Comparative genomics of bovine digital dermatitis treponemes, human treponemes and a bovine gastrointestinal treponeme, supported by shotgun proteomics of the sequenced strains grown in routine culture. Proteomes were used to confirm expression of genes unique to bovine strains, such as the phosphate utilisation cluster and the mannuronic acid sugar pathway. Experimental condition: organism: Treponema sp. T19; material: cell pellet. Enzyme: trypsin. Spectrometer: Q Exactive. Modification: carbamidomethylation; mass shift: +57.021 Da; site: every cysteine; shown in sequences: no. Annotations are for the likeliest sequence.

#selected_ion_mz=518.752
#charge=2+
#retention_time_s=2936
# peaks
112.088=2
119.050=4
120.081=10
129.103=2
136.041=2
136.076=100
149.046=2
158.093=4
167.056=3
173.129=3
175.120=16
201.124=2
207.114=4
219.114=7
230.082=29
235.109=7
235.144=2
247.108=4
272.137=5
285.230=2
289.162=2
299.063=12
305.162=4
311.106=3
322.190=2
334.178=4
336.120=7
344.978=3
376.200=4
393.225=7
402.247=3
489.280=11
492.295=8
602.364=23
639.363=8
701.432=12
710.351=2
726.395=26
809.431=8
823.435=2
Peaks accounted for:
175.120  y1 +R
322.190  y2 +F
393.225  y3 +A
492.295  y4 +V
639.363  y5 +F
726.395  y6 +S
311.106  b2 +YM(ox)
158.093  y1-NH3
305.162  y2-NH3
376.200  y3-NH3
809.431  y7-CH4SO
247.108  b2-CH4SO
207.114  internal SF-CO
219.114  internal AF
235.109  internal SF
334.178  internal SFV
112.088  R-NH3 immonium
120.081  F immonium
136.076  Y immonium
Call: YM(ox)SFVAFR (99%)
Modifications: oxidation on M2
Chemical formula: C49H69N11O12S
Theoretical neutral mass: 1035.4848 Da
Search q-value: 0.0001